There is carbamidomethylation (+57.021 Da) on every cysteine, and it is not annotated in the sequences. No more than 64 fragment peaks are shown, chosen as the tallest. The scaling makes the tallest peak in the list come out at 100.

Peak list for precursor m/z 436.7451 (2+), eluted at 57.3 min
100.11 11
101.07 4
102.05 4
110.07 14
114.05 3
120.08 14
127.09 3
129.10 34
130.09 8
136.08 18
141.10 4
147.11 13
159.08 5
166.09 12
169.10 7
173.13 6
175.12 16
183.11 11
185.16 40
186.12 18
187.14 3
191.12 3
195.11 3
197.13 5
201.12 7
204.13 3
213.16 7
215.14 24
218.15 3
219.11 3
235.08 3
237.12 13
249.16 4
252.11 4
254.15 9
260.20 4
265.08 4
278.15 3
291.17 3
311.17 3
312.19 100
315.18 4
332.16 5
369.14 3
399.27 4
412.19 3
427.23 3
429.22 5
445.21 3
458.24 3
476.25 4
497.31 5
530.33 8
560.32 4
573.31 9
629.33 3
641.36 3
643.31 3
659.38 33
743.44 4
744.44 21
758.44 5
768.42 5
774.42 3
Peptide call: NVEEILR [0.90]
Mods: none; Elemental formula: C37H65N11O13; Monoisotopic mass: 871.4763 Da; Precursor error: -0.8 ppm; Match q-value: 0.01; Precursor neutral mass: 871.476 Da; Residues the ladder does not order: E4-L6
Annotated peaks:
100.11 11 unassigned
101.07 4 unassigned
102.05 4 immonium E
110.07 14 unassigned
114.05 3 unassigned
120.08 14 unassigned
127.09 3 unassigned
129.10 34 unassigned
130.09 8 unassigned
136.08 18 unassigned
141.10 4 unassigned
147.11 13 unassigned
159.08 5 unassigned
166.09 12 unassigned
169.10 7 unassigned
173.13 6 unassigned
175.12 16 y1
183.11 11 unassigned
185.16 40 unassigned
186.12 18 a2
187.14 3 unassigned
191.12 3 unassigned
195.11 3 unassigned
197.13 5 unassigned
201.12 7 unassigned
204.13 3 unassigned
213.16 7 unassigned
215.14 24 unassigned
218.15 3 unassigned
219.11 3 unassigned
235.08 3 unassigned
237.12 13 unassigned
249.16 4 unassigned
252.11 4 unassigned
254.15 9 unassigned
260.20 4 unassigned
265.08 4 unassigned
278.15 3 unassigned
291.17 3 unassigned
311.17 3 unassigned
312.19 100 unassigned
315.18 4 unassigned
332.16 5 unassigned
369.14 3 unassigned
399.27 4 unassigned
412.19 3 unassigned
427.23 3 unassigned
429.22 5 unassigned
445.21 3 unassigned
458.24 3 unassigned
476.25 4 unassigned
497.31 5 unassigned
530.33 8 y4
560.32 4 unassigned
573.31 9 unassigned
629.33 3 unassigned
641.36 3 y5-H2O
643.31 3 unassigned
659.38 33 y5
743.44 4 unassigned
744.44 21 unassigned
758.44 5 y6
768.42 5 unassigned
774.42 3 unassigned

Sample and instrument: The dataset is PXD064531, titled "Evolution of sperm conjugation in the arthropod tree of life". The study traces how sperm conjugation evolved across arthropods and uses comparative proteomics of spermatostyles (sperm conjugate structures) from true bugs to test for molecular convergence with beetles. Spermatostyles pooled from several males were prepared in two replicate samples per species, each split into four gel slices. The sample: organism: Cuerna striata; material: spermatostyles (pooled from several males); extract: SDS-PAGE gel slice, in-gel tryptic digest; fraction: gel slice 4. Digestion enzyme: trypsin. Instrument: Orbitrap Fusion Lumos.